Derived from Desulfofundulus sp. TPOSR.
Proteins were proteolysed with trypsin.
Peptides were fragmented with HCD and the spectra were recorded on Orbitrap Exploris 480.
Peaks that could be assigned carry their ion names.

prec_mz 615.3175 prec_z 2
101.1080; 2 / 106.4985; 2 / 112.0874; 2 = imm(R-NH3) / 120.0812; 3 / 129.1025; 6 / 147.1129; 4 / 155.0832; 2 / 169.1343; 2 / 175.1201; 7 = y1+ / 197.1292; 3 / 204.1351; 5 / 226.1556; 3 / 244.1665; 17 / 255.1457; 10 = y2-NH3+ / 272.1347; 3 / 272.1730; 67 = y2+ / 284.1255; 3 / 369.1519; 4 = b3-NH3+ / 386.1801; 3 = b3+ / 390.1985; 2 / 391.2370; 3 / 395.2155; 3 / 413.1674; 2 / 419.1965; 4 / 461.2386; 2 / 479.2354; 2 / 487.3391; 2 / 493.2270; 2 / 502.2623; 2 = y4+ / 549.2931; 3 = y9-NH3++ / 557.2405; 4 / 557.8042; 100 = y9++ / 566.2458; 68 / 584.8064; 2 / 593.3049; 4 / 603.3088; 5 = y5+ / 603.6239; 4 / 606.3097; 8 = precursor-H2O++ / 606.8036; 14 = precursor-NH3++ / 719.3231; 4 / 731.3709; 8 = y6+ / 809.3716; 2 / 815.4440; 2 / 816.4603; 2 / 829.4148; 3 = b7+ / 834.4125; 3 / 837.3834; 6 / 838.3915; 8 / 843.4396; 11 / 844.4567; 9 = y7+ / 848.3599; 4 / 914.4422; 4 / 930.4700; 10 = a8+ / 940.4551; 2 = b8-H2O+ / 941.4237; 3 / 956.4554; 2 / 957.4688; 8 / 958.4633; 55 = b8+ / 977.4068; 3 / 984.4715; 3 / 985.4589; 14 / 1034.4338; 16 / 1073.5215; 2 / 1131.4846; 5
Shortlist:
1) DNRIQTTEPR: high, 99%
Modifications: none; Molecular formula: C49H84N18O19; Monoisotopic mass: 1228.6160 Da; Intensity explained: 55%; Bond coverage: 8 of 9; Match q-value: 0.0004; Neutral mass: 1228.620 Da